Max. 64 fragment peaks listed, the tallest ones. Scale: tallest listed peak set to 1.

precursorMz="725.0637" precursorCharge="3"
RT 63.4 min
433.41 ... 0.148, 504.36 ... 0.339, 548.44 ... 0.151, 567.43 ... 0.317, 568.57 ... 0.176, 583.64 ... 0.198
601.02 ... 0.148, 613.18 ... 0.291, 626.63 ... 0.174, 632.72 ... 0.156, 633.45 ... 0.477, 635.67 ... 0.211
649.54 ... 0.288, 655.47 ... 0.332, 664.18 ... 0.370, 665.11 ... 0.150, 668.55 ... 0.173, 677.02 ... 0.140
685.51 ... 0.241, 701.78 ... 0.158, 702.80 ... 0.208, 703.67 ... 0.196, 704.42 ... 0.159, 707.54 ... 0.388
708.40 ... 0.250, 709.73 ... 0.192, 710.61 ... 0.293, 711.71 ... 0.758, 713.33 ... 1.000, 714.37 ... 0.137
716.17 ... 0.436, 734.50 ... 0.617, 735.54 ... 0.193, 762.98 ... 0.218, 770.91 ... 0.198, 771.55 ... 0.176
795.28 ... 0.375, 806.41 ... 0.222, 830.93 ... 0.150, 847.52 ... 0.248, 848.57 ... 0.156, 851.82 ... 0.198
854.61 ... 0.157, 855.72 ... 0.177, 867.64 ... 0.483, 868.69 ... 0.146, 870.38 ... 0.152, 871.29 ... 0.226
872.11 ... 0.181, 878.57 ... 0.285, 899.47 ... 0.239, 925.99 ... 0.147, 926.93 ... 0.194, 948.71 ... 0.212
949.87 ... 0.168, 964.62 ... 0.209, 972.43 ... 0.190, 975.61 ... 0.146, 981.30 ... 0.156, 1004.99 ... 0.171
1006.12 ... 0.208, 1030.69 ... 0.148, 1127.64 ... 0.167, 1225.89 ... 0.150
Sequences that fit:
#1 LVLQIGTNTEGVTLTEAQSAK (high)
Chemical formula: C93H161N25O34
Calculated monoisotopic mass: 2172.1638 Da
Mass error: +2.5 ppm
Backbone bonds with an ion: 9 of 20
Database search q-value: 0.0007
Measured neutral mass: 2172.169 Da
Peak identities:
- b14-H2O 2+, 711.71
- y7, 734.50
- y6, 633.45
- b7-H2O, 707.54
- b13 2+, 664.18
- y5, 504.36
- b5, 567.43
- y8, 847.52
- b17 2+, 871.29
- y9, 948.71
- y7 13C, 735.54
- y8 13C, 848.57
- y19 2+, 981.30
- y4, 433.41
- y20 2+, 1030.69

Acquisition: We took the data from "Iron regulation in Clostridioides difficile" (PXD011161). Taxon: Clostridioides difficile 050-P50-2011. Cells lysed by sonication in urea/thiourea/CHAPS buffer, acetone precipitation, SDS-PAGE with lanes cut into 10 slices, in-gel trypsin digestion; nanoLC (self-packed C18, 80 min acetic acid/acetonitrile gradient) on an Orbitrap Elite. Recorded for this sample: material: cells (cytoplasmic proteome); genotype: wild type; treatment: high iron; dose: 15 µM iron; time: exponential growth phase; medium: Clostridium difficile minimal medium (CDMM). The digestion used trypsin. Peptides were fragmented with CID and the spectra were recorded on LTQ Orbitrap Elite. Low-resolution MS/MS; allow 0.5 m/z on fragment masses.